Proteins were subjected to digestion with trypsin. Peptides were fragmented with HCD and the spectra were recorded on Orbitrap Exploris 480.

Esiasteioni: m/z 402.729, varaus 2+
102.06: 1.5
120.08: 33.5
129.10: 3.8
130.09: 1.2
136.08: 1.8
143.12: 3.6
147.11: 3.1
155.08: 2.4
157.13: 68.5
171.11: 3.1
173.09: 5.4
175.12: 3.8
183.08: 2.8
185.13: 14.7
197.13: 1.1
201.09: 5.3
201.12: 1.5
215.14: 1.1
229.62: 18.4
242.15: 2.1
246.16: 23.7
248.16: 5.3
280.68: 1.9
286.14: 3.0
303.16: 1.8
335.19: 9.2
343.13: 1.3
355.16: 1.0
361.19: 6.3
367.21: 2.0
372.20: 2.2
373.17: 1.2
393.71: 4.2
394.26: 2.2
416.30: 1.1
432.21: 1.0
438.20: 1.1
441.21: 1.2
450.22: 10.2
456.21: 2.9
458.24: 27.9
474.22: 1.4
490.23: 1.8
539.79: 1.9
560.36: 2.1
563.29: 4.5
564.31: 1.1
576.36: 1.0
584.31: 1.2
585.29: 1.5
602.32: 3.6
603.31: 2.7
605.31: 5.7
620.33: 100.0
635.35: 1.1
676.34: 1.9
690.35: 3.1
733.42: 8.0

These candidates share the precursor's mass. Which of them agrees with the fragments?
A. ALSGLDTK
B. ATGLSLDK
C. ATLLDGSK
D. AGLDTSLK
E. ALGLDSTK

ALGLDSTK, labeled E. Count of matched b and y ions: 6 for A, 4 for B, 4 for C, 4 for D and 9 for E.

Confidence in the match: near certain, 99%
Ions assigned:
y1	147.11
y2	248.16
y3	335.19
y4	450.22
y6	620.33
y7	733.42
y7++	367.21
b2	185.13
b3	242.15
y1-H2O	129.10
y1-NH3	130.09
y4-H2O	432.21
y6-H2O	602.32
a2	157.13
int LG-CO	143.12
int LG	171.11
int GLD	286.14
int GLDS	373.17
Likely co-fragmented peptide: EAFPDAR/2 at m/z 403.20, with y1 175.12, b2 201.09, y2 246.16, y3 361.19, y4 458.24, y5 605.31, y6 676.34